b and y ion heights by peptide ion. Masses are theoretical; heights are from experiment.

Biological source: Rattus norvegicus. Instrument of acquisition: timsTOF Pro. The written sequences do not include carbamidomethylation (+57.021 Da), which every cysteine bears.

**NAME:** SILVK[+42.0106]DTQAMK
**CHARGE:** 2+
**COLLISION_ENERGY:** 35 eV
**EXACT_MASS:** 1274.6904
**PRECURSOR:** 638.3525
m/e  Intensity  annotation
201.123  30  b2+
278.153  26  y2+
314.207  40  b3+
349.190  34  y3+
413.276  21  b4+
477.249  47  y4+
578.297  35  y5+
583.381  18  b5+
693.324  58  y6+
799.456  22  b7+
863.429  100  y7+
962.498  65  y8+
998.552  14  b9+
1075.582  34  y9+

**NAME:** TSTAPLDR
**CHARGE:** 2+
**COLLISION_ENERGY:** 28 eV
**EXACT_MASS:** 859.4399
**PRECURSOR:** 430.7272
m/e  Intensity  annotation
290.135  32  b3+
361.172  48  b4+
500.283  100  y4+
571.309  25  b6+
571.320  57  y5+
672.367  70  y6+
759.400  3  y7+

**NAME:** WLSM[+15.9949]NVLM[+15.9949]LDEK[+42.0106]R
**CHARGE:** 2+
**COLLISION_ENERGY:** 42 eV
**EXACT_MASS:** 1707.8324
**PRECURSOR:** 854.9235
m/e  Intensity  annotation
300.171  58  b2+
345.224  56  y2+
474.267  48  y3+
589.294  67  y4+
648.281  15  b5+
702.378  91  y5+
747.349  73  b6+
849.413  100  y6+
860.433  65  b7+
962.498  54  y7+
1061.566  35  y8+
1175.609  94  y9+
1409.676  48  y11+